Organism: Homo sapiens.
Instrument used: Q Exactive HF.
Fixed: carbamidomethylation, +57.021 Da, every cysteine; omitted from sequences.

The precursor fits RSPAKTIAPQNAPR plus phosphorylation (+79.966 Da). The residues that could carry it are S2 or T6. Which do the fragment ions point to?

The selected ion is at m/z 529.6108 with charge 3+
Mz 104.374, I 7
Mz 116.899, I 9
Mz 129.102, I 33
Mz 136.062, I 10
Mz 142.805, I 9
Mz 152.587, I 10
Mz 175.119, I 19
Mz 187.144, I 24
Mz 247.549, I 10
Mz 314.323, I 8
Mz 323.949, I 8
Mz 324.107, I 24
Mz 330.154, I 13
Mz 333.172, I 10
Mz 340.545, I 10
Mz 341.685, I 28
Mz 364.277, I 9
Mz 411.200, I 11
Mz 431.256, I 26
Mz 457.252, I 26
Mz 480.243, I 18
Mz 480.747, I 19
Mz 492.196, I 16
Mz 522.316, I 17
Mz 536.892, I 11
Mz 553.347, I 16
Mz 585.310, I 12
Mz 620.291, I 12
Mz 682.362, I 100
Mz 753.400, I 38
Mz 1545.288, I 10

Agreement with b2+ at 324.107, b4+ at 492.196 and b5+ at 620.291 is found for S2 but not for T6. With the modification at S2, the peptide reads RS[+79.9663]PAKTIAPQNAPR.

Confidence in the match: 99%
Interpreted peaks: y1+ 175.12, y4+ 457.25, y5+ 585.31, y6+ 682.36, y6++ 341.69, y7+ 753.40, b2+ 324.11, b4+ 492.20, b5+ 620.29, y6-NH3++ 333.17, b5-H3PO4+ 522.32, internal APQN 411.20